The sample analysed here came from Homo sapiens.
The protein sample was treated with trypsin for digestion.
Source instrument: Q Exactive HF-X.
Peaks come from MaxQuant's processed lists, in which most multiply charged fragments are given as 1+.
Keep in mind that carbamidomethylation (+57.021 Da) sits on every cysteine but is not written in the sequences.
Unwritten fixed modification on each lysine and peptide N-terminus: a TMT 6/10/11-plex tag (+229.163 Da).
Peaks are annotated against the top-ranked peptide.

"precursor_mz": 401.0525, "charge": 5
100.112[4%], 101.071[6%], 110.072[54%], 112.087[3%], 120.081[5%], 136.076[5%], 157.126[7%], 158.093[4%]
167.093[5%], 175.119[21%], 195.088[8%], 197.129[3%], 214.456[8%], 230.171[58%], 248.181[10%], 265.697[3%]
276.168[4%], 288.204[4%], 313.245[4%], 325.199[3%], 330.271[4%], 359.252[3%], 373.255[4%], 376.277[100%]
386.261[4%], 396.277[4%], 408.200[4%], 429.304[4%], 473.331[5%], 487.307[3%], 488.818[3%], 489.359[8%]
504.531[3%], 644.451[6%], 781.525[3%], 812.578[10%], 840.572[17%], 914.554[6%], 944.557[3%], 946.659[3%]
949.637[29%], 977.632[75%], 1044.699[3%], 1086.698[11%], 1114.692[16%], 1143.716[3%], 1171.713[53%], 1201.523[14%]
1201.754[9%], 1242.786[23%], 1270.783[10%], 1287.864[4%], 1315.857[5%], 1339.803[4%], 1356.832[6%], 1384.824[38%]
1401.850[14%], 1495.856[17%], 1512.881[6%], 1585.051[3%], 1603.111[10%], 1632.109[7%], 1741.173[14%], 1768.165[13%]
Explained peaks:
376.28: y(1) +K
489.36: y(2) +L
644.45: b(2) +GK
840.57: b(4) +PV
977.63: b(5) +H
1114.69: b(6) +H
1171.71: b(7) +G
1270.78: b(8) +V
1384.82: b(9) +N
1512.88: b(10) +Q
359.25: y(1)-NH3
1495.86: b(10)-NH3
812.58: a(4)
949.64: a(5)
1086.70: a(6)
1143.72: a(7)
1242.79: a(8)
1356.83: a(9)
167.09: int(HG-CO)
195.09: int(HG)
197.13: int(PV)
408.20: int(HGVN)
101.07: imm(Q)
110.07: imm(H)
230.17: tag ion
Peptide: GKPVHHGVNQLK, 99%
Elemental formula: C82[13C]12H156N23[15N]3O21
Calculated mass: 2000.2252 Da
Error: +0.5 ppm
Protein: Large ribosomal subunit protein eL15 (RPL15, P61313)
Protein positions: 82-93
Organism: Homo sapiens
Cleavage: one end was not made by the enzyme
Stretches of unproven order: G1-K2, P3-V4